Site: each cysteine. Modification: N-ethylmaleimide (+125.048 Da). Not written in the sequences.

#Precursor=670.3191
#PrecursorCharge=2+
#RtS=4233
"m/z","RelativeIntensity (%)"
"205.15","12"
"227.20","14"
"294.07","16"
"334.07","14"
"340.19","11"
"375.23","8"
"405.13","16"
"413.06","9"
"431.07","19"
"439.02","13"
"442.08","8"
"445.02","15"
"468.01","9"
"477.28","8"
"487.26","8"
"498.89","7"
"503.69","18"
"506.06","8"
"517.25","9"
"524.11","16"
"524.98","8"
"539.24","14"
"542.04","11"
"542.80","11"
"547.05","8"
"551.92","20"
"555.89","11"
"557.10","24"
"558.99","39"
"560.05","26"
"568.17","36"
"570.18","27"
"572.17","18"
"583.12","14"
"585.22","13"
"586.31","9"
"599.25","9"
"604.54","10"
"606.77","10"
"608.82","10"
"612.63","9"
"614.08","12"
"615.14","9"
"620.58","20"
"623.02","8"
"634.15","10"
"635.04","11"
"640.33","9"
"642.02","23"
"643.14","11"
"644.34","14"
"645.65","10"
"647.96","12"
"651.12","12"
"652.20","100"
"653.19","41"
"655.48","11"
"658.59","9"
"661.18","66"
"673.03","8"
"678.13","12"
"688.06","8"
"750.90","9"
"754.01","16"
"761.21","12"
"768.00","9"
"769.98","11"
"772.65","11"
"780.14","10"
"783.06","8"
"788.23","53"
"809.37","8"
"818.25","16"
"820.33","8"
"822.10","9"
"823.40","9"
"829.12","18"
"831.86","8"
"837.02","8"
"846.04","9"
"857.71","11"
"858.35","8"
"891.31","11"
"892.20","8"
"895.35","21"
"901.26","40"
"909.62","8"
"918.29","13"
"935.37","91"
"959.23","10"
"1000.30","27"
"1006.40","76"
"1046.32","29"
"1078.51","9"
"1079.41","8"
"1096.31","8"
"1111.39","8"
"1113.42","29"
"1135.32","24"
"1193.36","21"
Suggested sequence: GFEAFDLEHFK
Estimated probability: 99%
Precursor error: -0.6 ppm
Cleavages seen: 8 of 10
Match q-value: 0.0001
Observed mass: 1338.624 Da
Order taken from the database: G1-F2, D6-L7
Fragment ions:
y2+	294.07
b3+	334.07
b4+	405.13
y3-H2O+	413.06
y3+	431.07
y8++	503.69
y9++	568.17
parent-H2O++	661.18
b7+	780.14
y6+	788.23
y7-NH3+	918.29
y7+	935.37
y8+	1006.40
b9+	1046.32
y9+	1135.32
b10+	1193.36

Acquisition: Enzymatic digestion was performed using trypsin. Fragmentation was carried out by CID, with Orbitrap Fusion Lumos as the instrument. Fragment tolerance: 0.5 m/z.